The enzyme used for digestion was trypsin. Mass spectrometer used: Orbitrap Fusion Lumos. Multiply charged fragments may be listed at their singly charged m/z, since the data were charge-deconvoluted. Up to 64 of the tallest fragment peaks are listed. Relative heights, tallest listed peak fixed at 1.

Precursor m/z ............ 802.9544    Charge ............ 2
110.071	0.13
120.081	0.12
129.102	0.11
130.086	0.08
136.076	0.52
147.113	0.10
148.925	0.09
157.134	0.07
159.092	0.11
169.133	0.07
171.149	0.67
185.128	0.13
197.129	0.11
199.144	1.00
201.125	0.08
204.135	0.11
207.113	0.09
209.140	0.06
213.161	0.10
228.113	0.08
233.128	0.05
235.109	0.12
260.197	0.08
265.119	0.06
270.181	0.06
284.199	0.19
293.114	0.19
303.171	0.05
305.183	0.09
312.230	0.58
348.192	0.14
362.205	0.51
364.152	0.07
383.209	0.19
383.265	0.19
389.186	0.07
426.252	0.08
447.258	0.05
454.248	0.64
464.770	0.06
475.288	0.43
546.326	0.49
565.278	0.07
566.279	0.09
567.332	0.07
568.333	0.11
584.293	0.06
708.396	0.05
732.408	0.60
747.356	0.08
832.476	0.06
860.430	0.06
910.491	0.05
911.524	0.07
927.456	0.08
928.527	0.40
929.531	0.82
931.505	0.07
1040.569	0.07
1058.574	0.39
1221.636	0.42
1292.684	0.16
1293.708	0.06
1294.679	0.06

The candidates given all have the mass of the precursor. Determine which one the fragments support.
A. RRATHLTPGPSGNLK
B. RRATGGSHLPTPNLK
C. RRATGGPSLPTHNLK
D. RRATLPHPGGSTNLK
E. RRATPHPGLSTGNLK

D, i.e. RRATLPHPGGSTNLK. Matches (b and y ions) = 4 for A, 4 for B, 4 for C, 8 for D and 4 for E.

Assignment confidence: 0.98
Fragment annotation: y1 (147.113), y2 (260.197), y4 (475.288), y9 (910.491), y12 (1221.636), y13 (1292.684), b7 (832.476), b8 (929.531), y1-H2O (129.102), y1-NH3 (130.086), b8-H2O (911.524), imm. H (110.071)